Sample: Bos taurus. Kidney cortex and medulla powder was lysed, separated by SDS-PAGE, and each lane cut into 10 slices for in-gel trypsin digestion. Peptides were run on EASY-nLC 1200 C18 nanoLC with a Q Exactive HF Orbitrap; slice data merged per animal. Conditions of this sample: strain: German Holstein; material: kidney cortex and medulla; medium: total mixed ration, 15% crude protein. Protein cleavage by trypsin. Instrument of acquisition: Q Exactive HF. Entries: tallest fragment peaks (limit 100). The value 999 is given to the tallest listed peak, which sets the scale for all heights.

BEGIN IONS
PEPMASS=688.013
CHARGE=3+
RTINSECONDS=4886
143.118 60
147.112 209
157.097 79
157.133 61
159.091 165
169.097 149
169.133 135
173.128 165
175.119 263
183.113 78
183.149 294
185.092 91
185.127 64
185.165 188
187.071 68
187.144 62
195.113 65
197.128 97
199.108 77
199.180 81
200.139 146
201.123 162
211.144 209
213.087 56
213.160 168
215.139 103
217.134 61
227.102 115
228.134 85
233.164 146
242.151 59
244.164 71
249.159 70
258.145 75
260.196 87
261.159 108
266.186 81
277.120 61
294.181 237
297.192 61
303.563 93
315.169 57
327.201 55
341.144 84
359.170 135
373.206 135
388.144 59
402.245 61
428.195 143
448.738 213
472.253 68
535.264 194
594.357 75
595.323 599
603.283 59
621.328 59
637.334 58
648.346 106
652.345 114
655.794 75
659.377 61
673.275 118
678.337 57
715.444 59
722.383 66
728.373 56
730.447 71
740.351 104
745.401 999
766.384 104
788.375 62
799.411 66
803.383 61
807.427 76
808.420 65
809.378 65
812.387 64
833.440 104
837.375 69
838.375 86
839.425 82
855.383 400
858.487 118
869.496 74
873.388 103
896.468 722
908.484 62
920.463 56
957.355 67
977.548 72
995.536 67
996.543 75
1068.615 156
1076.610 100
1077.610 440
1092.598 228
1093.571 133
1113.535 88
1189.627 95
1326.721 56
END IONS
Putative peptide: SPTTGNDLSPPVPFNLMFK
Confidence in the match: almost certain, 99%
Modifications: none | Chemical formula: C94H144N22O28S | Calculated mass: 2061.0241 Da | Intensity explained: 30% | Backbone bonds with an ion: 10 of 18 | Order taken from the database: S1-P2, T3-D7, L8-S9, N15-M17
Ion assignments:
- 896.468: y7
- 595.323: y10 2+
- 855.383: b9-H2O
- 294.181: y2
- 1092.598: y9
- 448.738: y7 2+
- 147.112: y1
- 359.170: int(PFN)
- 673.275: b7
- 652.345: y5
- 873.388: b9
- 1189.627: y10
- 185.092: b2
- 157.097: a2
- 258.145: a3
- 996.543: y8 iso1
- 472.253: int(PFNL)
- 995.536: y8
- 799.411: y6
- 388.144: int(TGND)
Further peaks fit a co-eluting peptide: VINPAVGSGLSPLLPLAMSAR/3 at m/z 688.39, with y1 175.119, b2 213.160, b3 327.201, y5 535.264, b6 594.357, y6 648.346, y7 745.401, y8 858.487, y10 1068.615